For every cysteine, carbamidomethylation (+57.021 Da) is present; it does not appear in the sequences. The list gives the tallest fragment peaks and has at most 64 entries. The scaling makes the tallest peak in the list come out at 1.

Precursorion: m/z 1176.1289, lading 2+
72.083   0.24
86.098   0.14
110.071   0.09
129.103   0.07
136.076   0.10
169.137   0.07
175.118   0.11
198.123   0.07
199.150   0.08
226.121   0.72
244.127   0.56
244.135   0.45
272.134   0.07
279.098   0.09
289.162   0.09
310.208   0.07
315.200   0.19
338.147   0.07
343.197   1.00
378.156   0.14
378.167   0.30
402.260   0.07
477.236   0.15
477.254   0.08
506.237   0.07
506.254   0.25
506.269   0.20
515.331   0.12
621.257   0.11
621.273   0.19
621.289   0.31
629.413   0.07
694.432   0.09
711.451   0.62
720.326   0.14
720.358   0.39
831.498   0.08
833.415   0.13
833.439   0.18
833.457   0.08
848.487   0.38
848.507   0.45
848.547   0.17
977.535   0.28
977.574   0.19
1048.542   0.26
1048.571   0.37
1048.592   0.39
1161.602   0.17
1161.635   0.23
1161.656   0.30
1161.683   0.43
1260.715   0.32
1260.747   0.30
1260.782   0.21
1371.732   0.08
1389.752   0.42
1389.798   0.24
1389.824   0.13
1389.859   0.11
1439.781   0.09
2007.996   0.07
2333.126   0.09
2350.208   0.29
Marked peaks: 175.118 [y1]; 289.162 [y2]; 515.331 [y4]; 711.451 [y6]; 848.507 [y7]; 977.535 [y8]; 1048.592 [y9]; 1161.683 [y10]; 1260.747 [y11]; 1389.798 [y12]; 244.127 [b2]; 343.197 [b3]; 506.254 [b4]; 621.289 [b5]; 720.358 [b6]; 833.439 [b7]; 272.134 [y2-NH3]; 694.432 [y6-NH3]; 831.498 [y7-NH3]; 226.121 [b2-H2O]; 315.200 [a3]; 279.098 [int YD]; 338.147 [int AEH]; 378.167 [int VYD]; 477.236 [int VVYD]; 72.083 [imm V]; 86.098 [imm L/I]; 110.071 [imm H]; 136.076 [imm Y]
Shortlist:
* [Carbamyl]-TVVYDVLEEVIAEHPVLLNR (0.90)
Formula: C106H171N27O33
Monoisotopic mass: 2350.2533 Da
Error: -4.3 ppm
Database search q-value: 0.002
From protein: DNA-directed RNA polymerase subunit beta' (rpoC, A0A423V2V0)
Taxon: Streptomyces globisporus
Observed mass: 2350.243 Da
Order taken from the database: T1-V2, P15-V16

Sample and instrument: The sample under study is from Streptomyces globisporus. Streptomyces isolates from the rhizosphere of wild medicinal plants are screened for novel bioactive compounds, with shotgun proteomics used to support discovery and characterization. Isolates were grown in ISP-4 broth for three days and their intracellular proteins were profiled. Sample conditions: material: mycelium; setting: rhizosphere isolate of wild medicinal plants; medium: ISP-4 broth; time: 3 days growth; extract: intracellular proteins, tryptic digest. Enzyme: trypsin. The mass spectrometer was TripleTOF 5600.